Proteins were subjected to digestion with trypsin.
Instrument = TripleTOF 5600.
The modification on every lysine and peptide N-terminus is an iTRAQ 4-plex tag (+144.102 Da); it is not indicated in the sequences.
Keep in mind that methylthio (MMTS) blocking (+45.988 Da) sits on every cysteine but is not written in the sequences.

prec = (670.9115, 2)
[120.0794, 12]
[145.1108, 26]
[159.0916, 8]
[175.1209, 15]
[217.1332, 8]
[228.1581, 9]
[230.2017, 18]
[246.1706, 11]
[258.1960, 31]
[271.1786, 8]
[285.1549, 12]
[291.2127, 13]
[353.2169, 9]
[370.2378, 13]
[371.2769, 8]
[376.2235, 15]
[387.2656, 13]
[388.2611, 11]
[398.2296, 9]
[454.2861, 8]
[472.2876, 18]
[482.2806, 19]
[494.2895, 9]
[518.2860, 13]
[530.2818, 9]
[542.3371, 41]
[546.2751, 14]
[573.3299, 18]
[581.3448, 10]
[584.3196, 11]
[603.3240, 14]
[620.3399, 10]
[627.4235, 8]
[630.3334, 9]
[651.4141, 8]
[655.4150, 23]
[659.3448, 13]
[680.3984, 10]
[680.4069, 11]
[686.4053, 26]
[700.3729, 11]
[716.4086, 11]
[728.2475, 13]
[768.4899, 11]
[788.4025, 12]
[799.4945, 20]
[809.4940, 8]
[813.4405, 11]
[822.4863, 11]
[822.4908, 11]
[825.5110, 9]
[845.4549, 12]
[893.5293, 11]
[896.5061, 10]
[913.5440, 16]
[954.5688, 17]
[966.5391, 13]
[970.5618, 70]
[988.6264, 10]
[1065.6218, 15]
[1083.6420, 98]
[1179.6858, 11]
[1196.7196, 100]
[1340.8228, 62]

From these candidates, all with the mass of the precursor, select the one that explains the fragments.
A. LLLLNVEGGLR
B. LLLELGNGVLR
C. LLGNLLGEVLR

The answer is C. A count of matched b and y ions gives 6 for A, 8 for B and 12 for C.

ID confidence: secure
Annotation:
1083.64: y10
970.56: y9
1340.82: parent
542.34: b4
258.20: b1
686.41: y6
655.42: b5
799.49: y7
573.33: y5
230.20: a1
954.57: b8
913.54: y8
175.12: y1
1065.62: y10-H2O
387.27: y3
370.24: y3-NH3
285.15: int. LGN
768.49: b6
896.51: y8-NH3
825.51: b7
271.18: y2-NH3
371.28: b2
627.42: a5